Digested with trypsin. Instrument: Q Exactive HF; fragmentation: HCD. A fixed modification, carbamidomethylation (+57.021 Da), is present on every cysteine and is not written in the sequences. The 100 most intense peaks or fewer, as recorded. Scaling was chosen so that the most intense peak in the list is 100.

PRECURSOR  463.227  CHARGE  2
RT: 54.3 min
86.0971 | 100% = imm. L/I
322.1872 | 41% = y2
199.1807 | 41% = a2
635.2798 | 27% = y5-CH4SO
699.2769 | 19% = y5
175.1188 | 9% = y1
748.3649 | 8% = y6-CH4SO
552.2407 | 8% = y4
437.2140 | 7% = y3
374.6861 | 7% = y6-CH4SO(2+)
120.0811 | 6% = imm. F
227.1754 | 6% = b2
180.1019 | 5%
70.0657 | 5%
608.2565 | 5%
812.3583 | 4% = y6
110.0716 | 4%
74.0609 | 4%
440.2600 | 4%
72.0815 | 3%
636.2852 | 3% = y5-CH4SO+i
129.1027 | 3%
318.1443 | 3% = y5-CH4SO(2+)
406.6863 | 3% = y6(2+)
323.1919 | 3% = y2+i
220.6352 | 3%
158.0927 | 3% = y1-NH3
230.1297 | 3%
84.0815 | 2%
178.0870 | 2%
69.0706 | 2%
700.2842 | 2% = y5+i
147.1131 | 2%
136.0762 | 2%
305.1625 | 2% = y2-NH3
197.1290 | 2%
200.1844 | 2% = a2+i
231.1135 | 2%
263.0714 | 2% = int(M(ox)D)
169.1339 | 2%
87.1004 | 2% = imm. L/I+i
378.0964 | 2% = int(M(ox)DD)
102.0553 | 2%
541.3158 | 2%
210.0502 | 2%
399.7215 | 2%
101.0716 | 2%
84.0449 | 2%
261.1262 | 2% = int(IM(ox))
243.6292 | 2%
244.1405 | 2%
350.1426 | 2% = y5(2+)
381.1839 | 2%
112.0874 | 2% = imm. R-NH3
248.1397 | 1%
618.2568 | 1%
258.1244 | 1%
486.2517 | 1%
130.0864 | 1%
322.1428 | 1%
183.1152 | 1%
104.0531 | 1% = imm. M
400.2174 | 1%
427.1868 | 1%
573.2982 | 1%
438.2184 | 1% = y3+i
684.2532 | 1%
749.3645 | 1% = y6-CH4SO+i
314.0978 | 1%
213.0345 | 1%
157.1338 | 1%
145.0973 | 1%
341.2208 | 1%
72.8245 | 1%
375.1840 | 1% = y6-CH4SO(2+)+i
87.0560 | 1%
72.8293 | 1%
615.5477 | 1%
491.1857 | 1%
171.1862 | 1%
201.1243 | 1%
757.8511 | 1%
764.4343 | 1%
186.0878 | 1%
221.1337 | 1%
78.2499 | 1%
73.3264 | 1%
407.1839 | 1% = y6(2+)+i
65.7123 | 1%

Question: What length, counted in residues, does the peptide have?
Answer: It contains 7 residues.

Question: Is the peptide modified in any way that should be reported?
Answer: Yes, namely oxidation on M3.

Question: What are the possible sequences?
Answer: {"IIM(ox)DDFR": 0.99}

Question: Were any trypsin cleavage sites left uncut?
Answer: None present.

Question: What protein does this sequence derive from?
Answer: Dolichyl-diphosphooligosaccharide--protein glycosyltransferase subunit stt-3 (stt-3, P46975, Caenorhabditis elegans), residues 522 to 528.